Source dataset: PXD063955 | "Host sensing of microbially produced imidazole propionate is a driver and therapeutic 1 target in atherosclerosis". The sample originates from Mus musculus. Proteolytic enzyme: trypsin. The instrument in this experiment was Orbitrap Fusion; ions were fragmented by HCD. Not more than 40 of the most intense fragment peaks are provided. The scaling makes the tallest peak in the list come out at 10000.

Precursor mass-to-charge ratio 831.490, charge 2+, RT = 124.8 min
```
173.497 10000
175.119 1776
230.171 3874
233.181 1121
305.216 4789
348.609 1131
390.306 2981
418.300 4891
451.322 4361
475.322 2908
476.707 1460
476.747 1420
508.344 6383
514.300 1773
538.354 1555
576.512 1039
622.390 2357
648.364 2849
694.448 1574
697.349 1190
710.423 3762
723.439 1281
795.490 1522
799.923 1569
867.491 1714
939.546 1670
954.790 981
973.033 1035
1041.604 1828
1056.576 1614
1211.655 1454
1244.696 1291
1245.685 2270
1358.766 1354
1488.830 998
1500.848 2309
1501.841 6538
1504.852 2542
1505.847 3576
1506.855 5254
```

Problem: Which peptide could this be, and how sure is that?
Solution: [TMTpro]-LGFTGSTSVGK[TMTpro] [secure]

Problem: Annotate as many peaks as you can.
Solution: 451.322 = y1, 508.344 = y2, 694.448 = y4, 795.490 = y5, 939.546 = y7, 1244.696 = y10, 418.300 = b1, 475.322 = b2, 622.390 = b3, 723.439 = b4, 867.491 = b6, 1211.655 = b10, 390.306 = a1, 305.216 = intact tag

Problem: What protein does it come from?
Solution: Mitochondrial 10-formyltetrahydrofolate dehydrogenase (Aldh1l2, Q8K009), residues 667 to 677.

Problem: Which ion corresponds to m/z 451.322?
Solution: m/z 451.322, ion y1, the last residue (K), charge 1+.